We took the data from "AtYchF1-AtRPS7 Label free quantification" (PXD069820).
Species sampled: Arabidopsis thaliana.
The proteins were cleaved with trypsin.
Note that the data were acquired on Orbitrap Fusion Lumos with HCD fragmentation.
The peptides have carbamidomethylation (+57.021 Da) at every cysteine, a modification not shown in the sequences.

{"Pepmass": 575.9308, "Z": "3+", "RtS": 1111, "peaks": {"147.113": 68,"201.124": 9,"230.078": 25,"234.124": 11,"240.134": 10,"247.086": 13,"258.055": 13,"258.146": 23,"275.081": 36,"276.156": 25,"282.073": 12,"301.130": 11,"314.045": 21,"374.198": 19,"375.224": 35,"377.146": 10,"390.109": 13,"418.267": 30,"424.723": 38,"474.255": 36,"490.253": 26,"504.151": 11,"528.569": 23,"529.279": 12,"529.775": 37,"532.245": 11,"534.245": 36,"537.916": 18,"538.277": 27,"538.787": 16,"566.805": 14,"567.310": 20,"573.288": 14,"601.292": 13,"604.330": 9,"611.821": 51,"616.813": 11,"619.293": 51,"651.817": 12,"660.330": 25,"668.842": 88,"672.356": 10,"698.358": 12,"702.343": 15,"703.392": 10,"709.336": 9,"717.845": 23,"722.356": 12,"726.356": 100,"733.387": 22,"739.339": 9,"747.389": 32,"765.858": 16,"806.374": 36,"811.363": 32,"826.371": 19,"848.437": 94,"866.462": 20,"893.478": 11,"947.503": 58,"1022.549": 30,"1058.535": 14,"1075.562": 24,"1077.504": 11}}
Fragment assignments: 147.113 y1, 276.156 y2, 375.224 y3, 490.253 y4, 619.293 y5, 747.389 y6, 374.198 y6^2, 848.437 y7, 424.723 y7^2, 947.503 y8, 474.255 y8^2, 1075.562 y9, 611.821 y10^2, 668.842 y11^2, 726.356 y12^2, 806.374 y13^2, 537.916 y13^3, 275.081 b2, 390.109 b3, 504.151 b4, 258.146 y2-H2O, 1058.535 y9-NH3, 529.279 y9-H2O^2, 529.775 y9-NH3^2, 660.330 y11-NH3^2, 717.845 y12-NH3^2, 258.055 b2-NH3, 247.086 a2, 201.124 internal-VT, 230.078 internal-DN, 377.146 internal-DNF
Possible identities:
1. NCDNFQVTKEDVEK (high)
PTMs: only the fixed ones; Share of listed intensity explained: 66%; Backbone bonds with an ion: 13 of 13; Precursor neutral mass: 1724.771 Da; Order not shown by the fragments: none